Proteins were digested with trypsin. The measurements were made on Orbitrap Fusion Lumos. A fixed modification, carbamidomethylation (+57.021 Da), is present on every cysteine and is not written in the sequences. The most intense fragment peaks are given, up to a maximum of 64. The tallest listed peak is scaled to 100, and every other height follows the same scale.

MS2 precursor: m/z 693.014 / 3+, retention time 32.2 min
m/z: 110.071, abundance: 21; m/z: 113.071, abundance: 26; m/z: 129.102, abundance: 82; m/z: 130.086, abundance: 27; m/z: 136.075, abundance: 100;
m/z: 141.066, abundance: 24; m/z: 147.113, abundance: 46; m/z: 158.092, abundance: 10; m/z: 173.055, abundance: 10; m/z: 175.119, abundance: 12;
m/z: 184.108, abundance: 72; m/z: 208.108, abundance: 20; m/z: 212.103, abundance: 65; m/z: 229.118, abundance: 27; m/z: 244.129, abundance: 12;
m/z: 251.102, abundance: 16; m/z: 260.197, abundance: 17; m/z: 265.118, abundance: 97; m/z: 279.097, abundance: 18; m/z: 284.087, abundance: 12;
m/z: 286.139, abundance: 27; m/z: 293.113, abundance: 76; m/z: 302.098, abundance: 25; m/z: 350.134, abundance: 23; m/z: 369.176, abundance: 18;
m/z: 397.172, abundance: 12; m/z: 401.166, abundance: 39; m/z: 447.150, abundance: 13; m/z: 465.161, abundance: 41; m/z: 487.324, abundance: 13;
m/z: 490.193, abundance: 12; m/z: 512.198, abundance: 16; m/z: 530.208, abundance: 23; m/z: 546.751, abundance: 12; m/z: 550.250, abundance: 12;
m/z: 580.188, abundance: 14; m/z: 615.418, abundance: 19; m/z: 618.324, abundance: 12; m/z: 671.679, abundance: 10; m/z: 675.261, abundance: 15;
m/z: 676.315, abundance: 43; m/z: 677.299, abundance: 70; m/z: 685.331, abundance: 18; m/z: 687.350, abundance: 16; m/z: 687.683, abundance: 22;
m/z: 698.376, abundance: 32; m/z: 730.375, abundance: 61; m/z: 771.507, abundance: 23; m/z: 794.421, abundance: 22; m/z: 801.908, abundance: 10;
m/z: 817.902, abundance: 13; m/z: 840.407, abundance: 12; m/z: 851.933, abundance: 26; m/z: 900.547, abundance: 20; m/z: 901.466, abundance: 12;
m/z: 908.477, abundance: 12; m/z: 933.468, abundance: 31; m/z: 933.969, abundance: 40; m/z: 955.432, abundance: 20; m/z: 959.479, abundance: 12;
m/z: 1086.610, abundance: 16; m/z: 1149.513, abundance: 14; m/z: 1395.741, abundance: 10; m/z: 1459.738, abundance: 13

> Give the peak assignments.
- 147.113: y1
- 260.197: y2
- 487.324: y4
- 615.418: y5
- 771.507: y7
- 900.547: y8
- 1086.610: y10
- 1459.738: y13
- 730.375: y13 2+
- 794.421: y14 2+
- 851.933: y15 2+
- 933.468: y16 2+
- 141.066: b1
- 212.103: b2
- 490.193: b4
- 129.102: y1-H2O
- 130.086: y1-NH3
- 1395.741: y13-CH4SO
- 698.376: y13-CH4SO 2+
- 901.466: y16-CH4SO 2+
- 113.071: a1
- 184.108: a2
- 671.679: precursor-CH4SO 3+
- 286.139: internal EGV
- 350.134: internal AYD
- 136.075: immonium Y
- 933.969: y16 2+ M+1

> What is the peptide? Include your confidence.
[Delta:H(2)C(2)]-NAYDKPEM[Oxidation]GEEGVKNLLK (prob. 85%)